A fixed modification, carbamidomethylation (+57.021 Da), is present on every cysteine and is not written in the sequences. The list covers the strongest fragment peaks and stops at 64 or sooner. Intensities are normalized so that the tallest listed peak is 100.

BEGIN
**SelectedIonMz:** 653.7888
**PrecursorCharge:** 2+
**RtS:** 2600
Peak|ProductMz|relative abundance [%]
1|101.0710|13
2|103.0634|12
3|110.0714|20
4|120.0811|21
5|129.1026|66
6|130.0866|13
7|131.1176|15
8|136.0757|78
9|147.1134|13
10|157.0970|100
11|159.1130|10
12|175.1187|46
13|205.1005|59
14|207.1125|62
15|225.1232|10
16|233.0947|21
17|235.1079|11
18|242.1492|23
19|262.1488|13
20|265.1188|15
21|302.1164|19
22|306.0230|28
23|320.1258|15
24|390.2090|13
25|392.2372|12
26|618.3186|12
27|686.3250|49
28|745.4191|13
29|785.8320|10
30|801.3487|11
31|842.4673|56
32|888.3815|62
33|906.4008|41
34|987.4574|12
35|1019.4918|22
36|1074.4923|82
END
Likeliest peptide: TMSVSDFNYSR, 99%
Modified residues: none; Chemical formula: C55H83N15O20S; Explained intensity: 45%; Backbone bonds with an ion: 7 of 10; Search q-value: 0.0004; Stretches of unproven order: T1-M2, F7-Y9
Peaks accounted for: 175.1187: y1 +R; 262.1488: y2 +S; 686.3250: y5 +FNY; 801.3487: y6 +D; 888.3815: y7 +S; 987.4574: y8 +V; 1074.4923: y9 +S; 233.0947: b2 +TM; 320.1258: b3 +S; 302.1164: b3-H2O; 205.1005: a2; 120.0811: imm(F); 136.0757: imm(Y)

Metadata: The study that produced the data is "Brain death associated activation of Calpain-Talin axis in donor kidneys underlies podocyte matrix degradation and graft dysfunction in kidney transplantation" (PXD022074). The sample material stems from Homo sapiens. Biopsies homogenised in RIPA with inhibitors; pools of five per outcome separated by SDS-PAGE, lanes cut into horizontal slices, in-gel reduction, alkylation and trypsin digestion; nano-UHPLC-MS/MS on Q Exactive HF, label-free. The sample: run type: fraction series; material: kidney cortex biopsy, pooled; fraction: gel slice 05. Protease used: trypsin. These spectra were measured on Q Exactive HF.